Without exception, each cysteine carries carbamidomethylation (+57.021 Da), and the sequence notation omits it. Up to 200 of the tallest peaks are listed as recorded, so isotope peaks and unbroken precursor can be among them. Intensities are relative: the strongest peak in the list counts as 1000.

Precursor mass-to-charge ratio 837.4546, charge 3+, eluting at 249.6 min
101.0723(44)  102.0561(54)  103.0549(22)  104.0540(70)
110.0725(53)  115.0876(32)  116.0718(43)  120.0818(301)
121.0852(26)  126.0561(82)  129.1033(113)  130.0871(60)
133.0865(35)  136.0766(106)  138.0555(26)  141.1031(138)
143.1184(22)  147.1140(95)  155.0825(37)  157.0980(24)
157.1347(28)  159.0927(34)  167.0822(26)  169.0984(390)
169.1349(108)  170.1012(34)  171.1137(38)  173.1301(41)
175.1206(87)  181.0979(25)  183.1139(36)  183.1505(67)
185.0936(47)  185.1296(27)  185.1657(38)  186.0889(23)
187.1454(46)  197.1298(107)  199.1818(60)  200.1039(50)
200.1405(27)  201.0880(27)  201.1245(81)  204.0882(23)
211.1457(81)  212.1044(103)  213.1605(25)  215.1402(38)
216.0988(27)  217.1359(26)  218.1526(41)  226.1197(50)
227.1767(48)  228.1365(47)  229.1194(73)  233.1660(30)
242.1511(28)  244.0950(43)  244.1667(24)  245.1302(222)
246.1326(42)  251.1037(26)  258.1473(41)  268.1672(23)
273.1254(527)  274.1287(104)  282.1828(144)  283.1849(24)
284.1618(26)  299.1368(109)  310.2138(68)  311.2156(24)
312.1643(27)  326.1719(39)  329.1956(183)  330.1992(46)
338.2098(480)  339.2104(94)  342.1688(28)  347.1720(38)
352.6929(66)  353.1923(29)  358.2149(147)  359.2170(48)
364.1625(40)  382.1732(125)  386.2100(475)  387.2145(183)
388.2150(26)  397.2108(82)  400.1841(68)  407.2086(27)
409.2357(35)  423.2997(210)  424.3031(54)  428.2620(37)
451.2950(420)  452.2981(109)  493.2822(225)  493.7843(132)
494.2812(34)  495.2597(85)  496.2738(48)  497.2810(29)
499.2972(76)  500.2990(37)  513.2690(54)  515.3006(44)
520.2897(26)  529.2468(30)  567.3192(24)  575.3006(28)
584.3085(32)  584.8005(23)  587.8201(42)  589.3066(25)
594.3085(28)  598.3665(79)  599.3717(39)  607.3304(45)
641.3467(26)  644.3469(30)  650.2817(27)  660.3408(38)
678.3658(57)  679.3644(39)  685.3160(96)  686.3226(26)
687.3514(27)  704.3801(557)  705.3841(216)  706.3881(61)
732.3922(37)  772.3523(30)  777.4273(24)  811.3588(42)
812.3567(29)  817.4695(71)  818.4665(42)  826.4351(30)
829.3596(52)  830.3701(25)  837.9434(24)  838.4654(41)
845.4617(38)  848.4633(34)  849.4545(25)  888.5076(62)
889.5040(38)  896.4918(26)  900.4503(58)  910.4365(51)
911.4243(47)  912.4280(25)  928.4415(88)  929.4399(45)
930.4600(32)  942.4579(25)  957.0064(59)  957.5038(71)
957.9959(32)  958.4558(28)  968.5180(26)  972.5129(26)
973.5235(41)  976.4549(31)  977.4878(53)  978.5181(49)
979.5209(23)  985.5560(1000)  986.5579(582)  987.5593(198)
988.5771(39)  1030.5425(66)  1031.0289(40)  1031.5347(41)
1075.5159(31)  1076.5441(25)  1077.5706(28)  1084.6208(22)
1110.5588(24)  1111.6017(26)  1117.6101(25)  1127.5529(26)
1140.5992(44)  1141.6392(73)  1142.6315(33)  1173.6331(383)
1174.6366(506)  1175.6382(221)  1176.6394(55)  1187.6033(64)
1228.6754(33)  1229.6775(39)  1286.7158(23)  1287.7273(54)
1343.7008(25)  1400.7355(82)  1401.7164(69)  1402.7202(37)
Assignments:
y1	175.1206
y3	407.2086
y4	520.2897
y5	607.3304
y6	704.3801
y6^2+	352.6929
y7	817.4695
y7^2+	409.2357
y8	888.5076
y9	985.5560
y9^2+	493.2822
y10	1084.6208
y11	1141.6392
y12	1228.6754
y13	1343.7008
y14	1400.7355
y19^2+	957.0064
y20^2+	1030.5425
b3	338.2098
b4	451.2950
b5	598.3665
b8	896.4918
y5-18	589.3066
y6-17	687.3514
y9-17	968.5180
a2	197.1298
a3	310.2138
a4	423.2997
internal-VPA	268.1672
internal-PAL	282.1828
internal-PNS	299.1368
internal-LFP	358.2149
internal-PNST	400.1841
internal-PNSTI	513.2690
Q immonium	101.0723
M immonium	104.0540
F immonium	120.0818
F immonium 13C	121.0852
internal-PAL 13C	283.1849
a3 13C	311.2156
b3 13C	339.2104
y6^2+ 13C	353.1923
internal-LFP 13C	359.2170
a4 13C	424.3031
b4 13C	452.2981
y9^2+ 13C	493.7843
y9^2+ 13C2	494.2812
b5 13C	599.3717
y6 13C	705.3841
y6 13C2	706.3881
y7 13C	818.4665
y8 13C	889.5040
y19^2+ 13C	957.5038
y9 13C	986.5579
y9 13C2	987.5593
y12 13C	1229.6775
Candidates:
#1 [Gln->pyro-Glu]-QLLLFPNSTIGDSGVPALPSLTMR (0.90)
Elemental formula: C113H184N28O34S | Monoisotopic mass: 2509.3250 Da | Intensity explained: 43% | Bonds covered: 17 of 23 | Protein: RAF proto-oncogene serine/threonine-protein kinase (RAF1, P04049) | Protein positions: 192-215 | Order taken from the database: Q1-L3, P6-S8, T9-I10, T22-M23

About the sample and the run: Sample origin: Homo sapiens. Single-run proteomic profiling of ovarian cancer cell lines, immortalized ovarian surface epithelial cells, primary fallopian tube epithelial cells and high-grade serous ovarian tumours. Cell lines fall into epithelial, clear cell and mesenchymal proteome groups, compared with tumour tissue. Experimental condition: material: cell line; strain: IOSE397. Protease: trypsin. Fragmentation: HCD.